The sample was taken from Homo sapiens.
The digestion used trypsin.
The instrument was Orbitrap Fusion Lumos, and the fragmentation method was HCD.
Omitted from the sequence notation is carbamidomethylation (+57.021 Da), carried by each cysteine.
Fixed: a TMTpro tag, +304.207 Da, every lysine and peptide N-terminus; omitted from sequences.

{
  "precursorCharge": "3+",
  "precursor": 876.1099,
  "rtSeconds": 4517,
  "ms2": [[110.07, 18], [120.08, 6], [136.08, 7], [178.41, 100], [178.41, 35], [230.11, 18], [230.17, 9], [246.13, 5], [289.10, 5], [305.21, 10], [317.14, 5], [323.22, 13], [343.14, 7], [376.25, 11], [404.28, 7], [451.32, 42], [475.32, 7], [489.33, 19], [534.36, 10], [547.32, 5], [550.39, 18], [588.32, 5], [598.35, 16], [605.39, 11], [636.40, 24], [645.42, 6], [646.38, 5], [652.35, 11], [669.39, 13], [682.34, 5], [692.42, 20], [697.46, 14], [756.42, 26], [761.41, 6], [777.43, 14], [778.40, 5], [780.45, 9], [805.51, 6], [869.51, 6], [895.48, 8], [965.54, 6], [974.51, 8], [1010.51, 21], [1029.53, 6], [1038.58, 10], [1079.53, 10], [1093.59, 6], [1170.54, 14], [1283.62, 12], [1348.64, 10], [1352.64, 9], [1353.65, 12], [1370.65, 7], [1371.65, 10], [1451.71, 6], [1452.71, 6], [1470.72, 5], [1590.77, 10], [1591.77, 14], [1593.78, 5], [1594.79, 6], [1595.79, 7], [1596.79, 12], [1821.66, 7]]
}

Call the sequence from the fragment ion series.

Neutral mass 2625.308 Da (precursor m/z 876.1099, 3+).

Stepping through the y ions from the C-terminus, beginning from water plus a proton (19.018):
y1 451.32: +432.30 = K(+304.21)
y2 598.35: +147.03 = M(+15.99)
y3 669.39: +71.04 = A
y4 756.42: +87.03 = S
y5 869.51: +113.09 = L/I
y6 1029.53: +160.02 = C(+57.02)
Mass difference, last y ion to MH+: 1596.79 = a gap that this step does not resolve

b ladder (N-terminus first), start = proton (1.007):
b1 376.25: +375.24 = A with the terminal +304.21
b2 489.33: +113.08 = L/I
b3 636.40: +147.07 = F
b5 780.45: +144.05 = a gap that could be G + S
b6 895.48: +115.03 = D
b7 1010.51: +115.03 = D
b8 1170.54: +160.03 = C(+57.02)
b9 1283.62: +113.08 = L/I
b10 1370.65: +87.03 = S

From b 1370.65, y 1029.53 and the neutral mass: 227.14 = a gap that could be A + R, or L/I + N, or Q + V

Together the steps give ALF(144.05 Da)DDCLS(227.14 Da)CLSAM(ox)K, with each open stretch written as its mass. L stands for leucine or isoleucine, which have the same mass.

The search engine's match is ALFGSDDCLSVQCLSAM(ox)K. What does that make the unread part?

144.05 = GS (calculated 144.053)
227.14 = VQ (calculated 227.127)
Calculated mass 2625.310 Da; observed 2625.308 Da.

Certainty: 99%
Ion assignments: [(120.08, "Imm-F"), (305.21, "tag ion"), (376.25, "b1"), (451.32, "y1"), (489.33, "b2"), (534.36, "y2-CH4SO"), (598.35, "y2"), (605.39, "y3-CH4SO"), (636.40, "b3"), (669.39, "y3"), (692.42, "y4-CH4SO"), (756.42, "y4"), (780.45, "b5"), (805.51, "y5-CH4SO"), (869.51, "y5"), (895.48, "b6"), (965.54, "y6-CH4SO"), (1010.51, "b7"), (1029.53, "y6"), (1093.59, "y7-CH4SO"), (1170.54, "b8"), (1283.62, "b9"), (1352.64, "b10-H2O"), (1353.65, "b10-H2O 13C"), (1370.65, "b10"), (1371.65, "b10 13C"), (1451.71, "b11-H2O"), (1452.71, "b11-H2O 13C")]